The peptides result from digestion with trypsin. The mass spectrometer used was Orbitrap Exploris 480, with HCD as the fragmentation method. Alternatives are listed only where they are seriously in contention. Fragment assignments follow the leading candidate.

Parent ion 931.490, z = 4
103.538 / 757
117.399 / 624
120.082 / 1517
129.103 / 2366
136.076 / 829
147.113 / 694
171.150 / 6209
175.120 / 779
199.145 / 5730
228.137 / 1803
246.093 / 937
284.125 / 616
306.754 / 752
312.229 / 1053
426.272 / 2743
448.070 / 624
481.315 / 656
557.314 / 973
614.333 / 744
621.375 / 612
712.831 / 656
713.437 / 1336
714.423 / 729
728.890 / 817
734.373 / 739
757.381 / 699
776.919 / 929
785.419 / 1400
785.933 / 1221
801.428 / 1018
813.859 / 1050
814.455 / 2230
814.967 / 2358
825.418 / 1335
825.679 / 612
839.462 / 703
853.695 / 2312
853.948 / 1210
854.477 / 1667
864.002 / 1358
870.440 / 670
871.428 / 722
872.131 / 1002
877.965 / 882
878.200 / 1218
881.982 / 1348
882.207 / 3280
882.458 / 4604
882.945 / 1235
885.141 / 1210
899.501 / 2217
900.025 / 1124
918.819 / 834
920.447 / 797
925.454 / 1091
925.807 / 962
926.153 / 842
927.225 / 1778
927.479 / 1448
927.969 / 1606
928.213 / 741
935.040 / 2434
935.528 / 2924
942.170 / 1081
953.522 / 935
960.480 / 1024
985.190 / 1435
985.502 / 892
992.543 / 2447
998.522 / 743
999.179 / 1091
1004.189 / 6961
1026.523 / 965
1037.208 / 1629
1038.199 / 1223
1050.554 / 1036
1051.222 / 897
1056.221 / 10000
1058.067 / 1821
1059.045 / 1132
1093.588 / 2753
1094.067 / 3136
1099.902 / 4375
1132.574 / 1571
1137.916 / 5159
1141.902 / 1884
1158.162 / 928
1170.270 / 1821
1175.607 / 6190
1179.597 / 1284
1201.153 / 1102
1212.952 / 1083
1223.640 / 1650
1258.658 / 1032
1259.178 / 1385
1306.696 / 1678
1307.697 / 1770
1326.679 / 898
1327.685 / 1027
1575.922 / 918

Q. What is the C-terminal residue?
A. R = arginine.

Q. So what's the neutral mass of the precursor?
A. Take the m/z, subtract 1.00728, multiply what remains by 4, and you get 3721.931 Da.

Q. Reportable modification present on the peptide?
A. No, there is none to report.

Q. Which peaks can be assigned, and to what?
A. y1 +R (175.120), y11(2+) (621.375), y13(2+) +LA (713.437), y15(2+) +SD (814.455), y16(2+) +V (864.002), y17(2+) +A (899.501), y18(2+) +A (935.040), y19(2+) +D (992.543), y20(2+) +M (1058.067), y21(2+) +A (1093.588), y23(2+) +SK (1201.153), y25(2+) +HN (1326.679), y27(3+) +AT (942.170), y28(3+) +E (985.190), y29(3+) +G (1004.189), y30(3+) +V (1037.208), y31(3+) +G (1056.221), y32(3+) +M (1099.902), y33(3+) +N (1137.916), y34(3+) +I (1175.607), b2 +VV (199.145), b3 +I (312.229), b4 +N (426.272), b5 +M (557.314), b6 +G (614.333), b17(2+) (870.440), a2 (171.150), p-NH3(4+) (927.225), int IN (228.137), int NM (246.093), p-NH3(4+) M+1 (927.479)

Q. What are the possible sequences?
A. {"VVINMGVGEATHNSKAMDAAVSDLATITGQRPVITR": "99%"}

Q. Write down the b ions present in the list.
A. b2, b3, b4, b5, b6 and b17.

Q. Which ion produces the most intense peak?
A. The signal at m/z 1056.221 corresponds to y31(3+), namely the last 31 residues (GVGEATHNSKAMDAAVSDLATITGQRPVITR), charge 3+.

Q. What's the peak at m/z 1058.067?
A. The peak at m/z 1058.067 is assigned to y20(2+), which represents the last 20 residues (MDAAVSDLATITGQRPVITR), charge 2+.

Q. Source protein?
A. Large ribosomal subunit protein uL5 (rplE, A0A1M6G908, Desulfofundulus thermosubterraneus), residues 34 to 69.